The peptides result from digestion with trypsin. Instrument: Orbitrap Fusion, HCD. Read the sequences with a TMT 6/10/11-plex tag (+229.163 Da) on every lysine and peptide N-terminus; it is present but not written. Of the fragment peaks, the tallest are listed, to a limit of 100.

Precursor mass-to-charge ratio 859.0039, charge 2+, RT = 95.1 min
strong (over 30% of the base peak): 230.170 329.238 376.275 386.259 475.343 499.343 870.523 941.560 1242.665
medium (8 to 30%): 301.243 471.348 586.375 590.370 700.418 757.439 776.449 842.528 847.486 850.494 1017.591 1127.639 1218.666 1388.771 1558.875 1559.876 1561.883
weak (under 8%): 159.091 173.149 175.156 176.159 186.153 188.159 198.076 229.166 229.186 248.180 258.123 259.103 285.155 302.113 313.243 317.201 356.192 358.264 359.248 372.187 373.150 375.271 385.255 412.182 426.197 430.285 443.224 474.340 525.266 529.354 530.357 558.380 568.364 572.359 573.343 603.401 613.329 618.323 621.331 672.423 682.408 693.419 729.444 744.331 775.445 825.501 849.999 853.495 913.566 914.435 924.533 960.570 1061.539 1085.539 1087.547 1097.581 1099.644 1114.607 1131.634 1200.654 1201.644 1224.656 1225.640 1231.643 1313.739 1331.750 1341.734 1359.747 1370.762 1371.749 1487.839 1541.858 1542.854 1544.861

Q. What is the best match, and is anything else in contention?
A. {"VGISNGLAWDVK": "99%"}

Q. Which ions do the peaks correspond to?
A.
159.091 → W immonium
230.170 → intact tag
258.123 → internal-AW
259.103 → internal-SNG
285.155 → internal-NGL
301.243 → a1
302.113 → internal-WD
329.238 → b1
356.192 → internal-NGLA
358.264 → a2
359.248 → y1-NH3
372.187 → internal-GISN
373.150 → internal-AWD
376.275 → y1
386.259 → b2
471.348 → a3
475.343 → y2
499.343 → b3
558.380 → a4
568.364 → b4-H2O
572.359 → y3-H2O
573.343 → y3-NH3
586.375 → b4
590.370 → y3
672.423 → a5
682.408 → b5-H2O
700.418 → b5
729.444 → a6
757.439 → b6
776.449 → y4
842.528 → a7
847.486 → y5
849.999 → precursor-H2O^2
850.494 → precursor-NH3^2
853.495 → b7-NH3
870.523 → b7
913.566 → a8
924.533 → b8-NH3
941.560 → b8
960.570 → y6
1017.591 → y7
1099.644 → a9
1114.607 → y8-NH3
1127.639 → b9
1131.634 → y8
1200.654 → y9-H2O
1201.644 → y9-NH3
1218.666 → y9
1224.656 → b10-H2O
1225.640 → b10-NH3
1242.665 → b10
1313.739 → y10-H2O
1331.750 → y10
1341.734 → b11
1370.762 → y11-H2O
1371.749 → y11-NH3
1388.771 → y11